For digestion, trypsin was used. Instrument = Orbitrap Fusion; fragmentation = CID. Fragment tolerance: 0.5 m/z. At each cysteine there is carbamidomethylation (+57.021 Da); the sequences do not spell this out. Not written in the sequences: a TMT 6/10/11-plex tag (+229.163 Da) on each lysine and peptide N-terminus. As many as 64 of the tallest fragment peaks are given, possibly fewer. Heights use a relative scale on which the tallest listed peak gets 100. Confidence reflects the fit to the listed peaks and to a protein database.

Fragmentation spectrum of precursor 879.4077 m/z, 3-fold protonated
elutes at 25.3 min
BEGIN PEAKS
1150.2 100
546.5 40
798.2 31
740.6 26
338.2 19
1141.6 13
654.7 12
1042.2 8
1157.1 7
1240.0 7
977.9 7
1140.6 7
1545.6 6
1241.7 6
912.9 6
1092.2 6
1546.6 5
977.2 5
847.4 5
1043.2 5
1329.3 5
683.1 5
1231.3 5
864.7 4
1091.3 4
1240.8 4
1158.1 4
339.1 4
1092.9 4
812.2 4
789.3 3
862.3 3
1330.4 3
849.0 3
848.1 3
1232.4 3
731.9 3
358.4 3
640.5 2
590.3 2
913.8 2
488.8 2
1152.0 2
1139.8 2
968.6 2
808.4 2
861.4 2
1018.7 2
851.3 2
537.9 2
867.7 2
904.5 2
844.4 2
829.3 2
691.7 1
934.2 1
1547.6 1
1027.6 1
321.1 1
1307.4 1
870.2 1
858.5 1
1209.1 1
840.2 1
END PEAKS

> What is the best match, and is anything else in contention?
QKFNDSEGDDTEETEDYR
Certainty: 99%

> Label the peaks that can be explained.
m/z 338.2: y2 +YR
m/z 683.1: y5 +TED
m/z 812.2: y6 +E
m/z 1042.2: y8 +TE
m/z 1157.1: y9 +D
m/z 1329.3: y11 +GD
m/z 1139.8: y17++
m/z 862.3: b3 +QKF
m/z 488.8: b4++ +N
m/z 1091.3: b5 +D
m/z 546.5: b5++
m/z 654.7: b7++ +SE
m/z 740.6: b9++ +GD
m/z 798.2: b10++ +D
m/z 912.9: b12++ +TE
m/z 977.2: b13++ +E
m/z 1092.2: b15++ +TE
m/z 1150.2: b16++ +D
m/z 1231.3: b17++ +Y
m/z 1043.2: y8 isotope
m/z 1158.1: y9 isotope
m/z 1330.4: y11 isotope

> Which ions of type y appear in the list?
y2, y5, y6, y8, y9, y11 and y17.

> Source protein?
Bcl-2-associated transcription factor 1 (BCLAF1, Q9NYF8), residues 392 to 409.

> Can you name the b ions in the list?
b3, b4, b5, b7, b9, b10, b12, b13, b15, b16 and b17.

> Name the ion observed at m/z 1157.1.
The m/z 1157.1 peak is y9, meaning the last 9 residues (DTEETEDYR), charge 1+.